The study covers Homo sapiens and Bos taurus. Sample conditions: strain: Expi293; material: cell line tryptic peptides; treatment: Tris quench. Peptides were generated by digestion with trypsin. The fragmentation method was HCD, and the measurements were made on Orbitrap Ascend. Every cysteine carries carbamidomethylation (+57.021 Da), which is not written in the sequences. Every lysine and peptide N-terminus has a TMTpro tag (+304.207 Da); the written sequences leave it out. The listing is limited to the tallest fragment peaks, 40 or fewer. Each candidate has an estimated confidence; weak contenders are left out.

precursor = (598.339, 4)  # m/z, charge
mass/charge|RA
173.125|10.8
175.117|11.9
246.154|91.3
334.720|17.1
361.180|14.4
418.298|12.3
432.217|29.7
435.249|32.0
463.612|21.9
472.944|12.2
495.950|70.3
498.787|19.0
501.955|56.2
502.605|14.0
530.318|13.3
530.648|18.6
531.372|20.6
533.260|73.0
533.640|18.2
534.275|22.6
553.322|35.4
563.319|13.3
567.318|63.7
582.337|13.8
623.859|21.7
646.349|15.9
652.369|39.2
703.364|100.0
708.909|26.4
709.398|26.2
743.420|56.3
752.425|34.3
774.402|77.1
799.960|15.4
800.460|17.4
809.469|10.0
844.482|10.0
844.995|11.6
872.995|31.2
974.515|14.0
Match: ILHVDNHIGISIAGLTADAR (high)
Modified residues: only the fixed ones
Elemental formula: C99[13C]7H177N29[15N]2O31
Monoisotopic mass: 2389.3402 Da
Intensity explained: 77%
Bonds covered: 17 of 19
Precursor neutral mass: 2389.327 Da
Residues the ladder does not order: V4-N6
Explained peaks: 175.12 [y(1)] | 246.15 [y(2)] | 361.18 [y(3)] | 432.22 [y(4)] | 533.26 [y(5)] | 646.35 [y(6)] | 703.36 [y(7)] | 774.40 [y(8)] | 974.52 [y(10)] | 418.30 [b(1)] | 531.37 [b(2)] | 334.72 [b(3) 2+] | 498.79 [b(6) 2+] | 567.32 [b(7) 2+] | 623.86 [b(8) 2+] | 652.37 [b(9) 2+] | 435.25 [b(9) 3+] | 708.91 [b(10) 2+] | 472.94 [b(10) 3+] | 752.43 [b(11) 2+] | 501.96 [b(11) 3+] | 844.48 [b(13) 2+] | 563.32 [b(13) 3+] | 873.00 [b(14) 2+] | 582.34 [b(14) 3+] | 743.42 [b(11)-H2O 2+] | 799.96 [b(12)-H2O 2+] | 800.46 [b(12)-NH3 2+]